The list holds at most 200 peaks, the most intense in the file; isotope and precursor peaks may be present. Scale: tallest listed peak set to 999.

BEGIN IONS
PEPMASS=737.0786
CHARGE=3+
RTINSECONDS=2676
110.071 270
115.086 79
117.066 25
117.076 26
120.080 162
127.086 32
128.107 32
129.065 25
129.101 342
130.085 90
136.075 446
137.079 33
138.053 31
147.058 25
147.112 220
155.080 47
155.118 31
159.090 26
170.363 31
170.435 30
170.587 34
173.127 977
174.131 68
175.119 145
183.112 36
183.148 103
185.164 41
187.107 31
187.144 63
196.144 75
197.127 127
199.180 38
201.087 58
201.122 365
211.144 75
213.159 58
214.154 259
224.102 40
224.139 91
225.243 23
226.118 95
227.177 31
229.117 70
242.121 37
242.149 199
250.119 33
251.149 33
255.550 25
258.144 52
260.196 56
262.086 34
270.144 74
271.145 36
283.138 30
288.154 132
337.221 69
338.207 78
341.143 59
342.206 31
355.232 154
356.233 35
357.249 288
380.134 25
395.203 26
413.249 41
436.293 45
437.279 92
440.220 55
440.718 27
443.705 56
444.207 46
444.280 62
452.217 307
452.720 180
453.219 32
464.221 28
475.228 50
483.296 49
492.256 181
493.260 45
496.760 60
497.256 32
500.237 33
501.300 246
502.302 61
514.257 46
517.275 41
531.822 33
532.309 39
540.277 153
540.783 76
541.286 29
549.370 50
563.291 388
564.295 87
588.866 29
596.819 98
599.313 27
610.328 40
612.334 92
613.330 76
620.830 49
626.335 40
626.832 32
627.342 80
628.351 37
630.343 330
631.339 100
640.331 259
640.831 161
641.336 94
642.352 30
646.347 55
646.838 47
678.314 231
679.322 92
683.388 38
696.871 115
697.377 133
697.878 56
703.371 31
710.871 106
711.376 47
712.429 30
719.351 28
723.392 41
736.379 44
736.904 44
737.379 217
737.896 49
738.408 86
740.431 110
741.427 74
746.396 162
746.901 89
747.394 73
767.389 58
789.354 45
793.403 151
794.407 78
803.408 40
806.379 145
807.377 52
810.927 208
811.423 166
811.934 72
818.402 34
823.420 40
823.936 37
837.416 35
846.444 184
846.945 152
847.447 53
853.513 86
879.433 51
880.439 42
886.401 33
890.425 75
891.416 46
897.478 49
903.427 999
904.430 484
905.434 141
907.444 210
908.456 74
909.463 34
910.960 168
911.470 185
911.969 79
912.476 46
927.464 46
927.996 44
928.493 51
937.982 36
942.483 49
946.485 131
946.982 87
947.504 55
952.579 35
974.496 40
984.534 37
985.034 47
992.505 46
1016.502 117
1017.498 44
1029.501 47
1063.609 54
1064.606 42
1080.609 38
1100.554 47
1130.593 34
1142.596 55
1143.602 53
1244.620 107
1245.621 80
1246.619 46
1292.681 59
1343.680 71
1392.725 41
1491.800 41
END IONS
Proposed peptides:
- QLIVLGNKVDLLPQDAPGYR, probability 0.99
Modified residues: none; Formula: C100H165N27O29; Theoretical neutral mass: 2208.2267 Da; Intensity explained: 35%; Bonds covered: 13 of 19; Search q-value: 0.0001; From protein: Nitric oxide-associated protein 1 (NOA1, Q8NC60); Position in protein: 242-261; Protein's organism: Homo sapiens; Observed mass: 2208.214 Da
Explained peaks: 136.08 is immonium Y; 137.08 is immonium Y 13C; 175.12 is y1; 214.15 is a2; 224.14 is b2-H2O; 226.12 is int(APG); 242.15 is b2; 337.22 is b3-H2O; 338.21 is b3-NH3; 341.14 is int(PQD); 355.23 is b3; 356.23 is b3 13C; 395.20 is y3; 413.25 is int(LGNK); 436.29 is b4-H2O; 437.28 is b4-NH3; 443.71 is y8-NH3²⁺; 444.21 is y8-NH3²⁺ 13C; 452.22 is y8²⁺; 452.72 is y8²⁺ 13C; 453.22 is y8²⁺ 13C2; 475.23 is y4-NH3; 492.26 is y4; 493.26 is y4 13C; 500.24 is y9-NH3²⁺; 531.82 is b10-H2O²⁺; 532.31 is b10-NH3²⁺; 549.37 is b5-H2O; 563.29 is y5; 564.30 is y5 13C; 678.31 is y6; 679.32 is y6 13C; 789.35 is y7-NH3; 793.40 is y14²⁺; 806.38 is y7; 807.38 is y7 13C; 886.40 is y8-NH3; 903.43 is y8; 904.43 is y8 13C; 905.43 is y8 13C2; 928.00 is y17²⁺; 928.49 is y17²⁺ 13C; 984.53 is y18²⁺; 985.03 is y18²⁺ 13C; 1016.50 is y9; 1017.50 is y9 13C; 1063.61 is b10-NH3; 1064.61 is b10-NH3 13C; 1244.62 is y11; 1245.62 is y11 13C; 1246.62 is y11 13C2; 1343.68 is y12

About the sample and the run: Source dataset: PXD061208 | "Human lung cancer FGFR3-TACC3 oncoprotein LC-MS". In terms of species, the sample is from Homo sapiens. Proteins were cut into peptides with trypsin. Which instrument and fragmentation? Orbitrap Exploris 480 and HCD.